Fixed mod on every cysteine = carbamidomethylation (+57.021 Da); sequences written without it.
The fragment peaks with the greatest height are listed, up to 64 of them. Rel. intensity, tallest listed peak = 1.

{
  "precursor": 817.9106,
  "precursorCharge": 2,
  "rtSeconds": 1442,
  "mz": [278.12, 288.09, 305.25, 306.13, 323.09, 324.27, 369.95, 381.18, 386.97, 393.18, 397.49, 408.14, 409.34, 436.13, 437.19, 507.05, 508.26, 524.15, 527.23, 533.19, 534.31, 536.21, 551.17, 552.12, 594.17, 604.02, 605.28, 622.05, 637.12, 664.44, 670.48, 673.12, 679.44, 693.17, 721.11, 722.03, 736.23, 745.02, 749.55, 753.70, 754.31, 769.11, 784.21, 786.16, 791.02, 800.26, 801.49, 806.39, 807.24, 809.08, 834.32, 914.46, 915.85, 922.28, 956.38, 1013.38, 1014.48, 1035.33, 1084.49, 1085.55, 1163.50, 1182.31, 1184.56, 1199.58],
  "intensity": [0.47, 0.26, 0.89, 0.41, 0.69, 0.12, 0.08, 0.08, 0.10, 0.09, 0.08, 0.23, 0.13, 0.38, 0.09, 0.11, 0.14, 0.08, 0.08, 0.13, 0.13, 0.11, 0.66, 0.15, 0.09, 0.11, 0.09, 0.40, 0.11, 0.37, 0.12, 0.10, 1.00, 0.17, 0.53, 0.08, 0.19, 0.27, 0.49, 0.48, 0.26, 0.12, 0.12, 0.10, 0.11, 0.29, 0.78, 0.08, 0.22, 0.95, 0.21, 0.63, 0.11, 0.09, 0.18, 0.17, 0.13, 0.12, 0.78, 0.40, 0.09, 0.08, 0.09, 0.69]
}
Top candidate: HGQLDAVIHRDDMK
Posterior probability: 0.99
Theoretical neutral mass: 1633.7995 Da
Mass error: +4.4 ppm
Intensity explained: 63%
Protein: Acetyl-coenzyme A carboxylase carboxyl transferase subunit beta (accD, C0SP93)
Taxon: Bacillus subtilis
Measured neutral mass: 1633.807 Da
Residues whose order the peaks leave open: G2-Q3, M13-K14
Annotation: 278.12 = y2, 323.09 = b3, 393.18 = y3, 408.14 = a4, 436.13 = b4, 437.19 = b4 isotope, 508.26 = y4, 533.19 = b5-H2O, 551.17 = b5, 552.12 = b5 isotope, 594.17 = a6, 605.28 = b6-NH3, 622.05 = b6 or b11++, 664.44 = y5, 679.44 = b12++, 721.11 = b7 or y12++, 749.55 = y13++, 784.21 = y6-NH3, 801.49 = y6, 809.08 = parent-H2O++, 834.32 = b8, 914.46 = y7, 1013.38 = y8, 1014.48 = y8 isotope, 1084.49 = y9, 1085.55 = y9 isotope, 1199.58 = y10

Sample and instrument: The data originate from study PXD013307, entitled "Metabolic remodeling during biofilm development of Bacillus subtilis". The sample material stems from Bacillus subtilis subsp. subtilis NCIB 3610 = ATCC 6051 = DSM 10. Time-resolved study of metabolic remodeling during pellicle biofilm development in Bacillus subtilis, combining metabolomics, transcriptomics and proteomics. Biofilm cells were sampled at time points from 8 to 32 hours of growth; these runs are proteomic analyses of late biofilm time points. Experimental condition: strain: NCIB 3610; material: pellicle biofilm cells; time: 32 h. Protein cleavage by trypsin. Fragmented using HCD. Fragments were measured at unit resolution, so match them within 0.5 m/z.